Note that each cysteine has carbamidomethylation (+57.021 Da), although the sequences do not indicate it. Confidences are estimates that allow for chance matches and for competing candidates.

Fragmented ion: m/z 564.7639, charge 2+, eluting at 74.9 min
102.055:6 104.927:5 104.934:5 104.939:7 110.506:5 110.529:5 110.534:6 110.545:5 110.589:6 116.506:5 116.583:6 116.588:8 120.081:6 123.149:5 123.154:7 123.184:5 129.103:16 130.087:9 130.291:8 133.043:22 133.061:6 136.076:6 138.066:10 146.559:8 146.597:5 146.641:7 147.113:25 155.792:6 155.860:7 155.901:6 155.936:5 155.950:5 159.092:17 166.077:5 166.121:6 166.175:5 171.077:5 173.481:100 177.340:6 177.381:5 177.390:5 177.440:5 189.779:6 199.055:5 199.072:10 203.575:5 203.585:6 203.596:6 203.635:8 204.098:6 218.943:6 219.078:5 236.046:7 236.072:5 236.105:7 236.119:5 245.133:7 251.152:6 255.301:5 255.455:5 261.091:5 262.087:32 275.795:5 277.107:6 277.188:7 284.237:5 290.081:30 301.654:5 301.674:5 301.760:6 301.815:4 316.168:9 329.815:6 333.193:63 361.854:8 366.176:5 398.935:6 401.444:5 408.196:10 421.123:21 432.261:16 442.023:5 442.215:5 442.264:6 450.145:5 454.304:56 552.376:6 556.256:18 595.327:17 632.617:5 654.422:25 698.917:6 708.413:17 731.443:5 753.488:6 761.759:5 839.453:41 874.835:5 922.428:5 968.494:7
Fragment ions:
mz,ion
147.11,y1
333.19,y2
432.26,y3
595.33,y4
708.41,y5
839.45,y6
968.49,y7
290.08,b2
421.12,b3
129.10,y1-H2O
130.09,y1-NH3
316.17,y2-NH3
133.04,a1
262.09,a2
556.26,p-NH3 2+
408.20,internal MLY
102.06,immonium E
136.08,immonium Y
159.09,immonium W
Best hit: CEMLYVWK
ID confidence: 0.99
Chemical formula: C52H77N11O13S2
Calculated monoisotopic mass: 1127.5144 Da
Error: -1.0 ppm
Intensity explained: 38%
Bond coverage: 7 of 7
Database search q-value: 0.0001
From protein: Glycosyl transferase, group 2 family protein (DVU_2059, Q72AD8)
Precursor neutral mass: 1127.513 Da
Order taken from the database: none

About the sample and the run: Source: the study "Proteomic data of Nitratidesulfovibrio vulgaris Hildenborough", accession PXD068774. The sample was sourced from Nitratidesulfovibrio vulgaris str. Hildenborough. Recorded for this sample: strain: Hildenborough DSM 644; material: whole cell pellet; treatment: no sulfamethoxazole; dose: 0 µM; medium: hydrogen, acetate, sulfate; time: day 31, late stationary phase; extract: tryptic digest of crude extract. Digestion enzyme: trypsin. Run on Orbitrap Fusion, fragmented with HCD.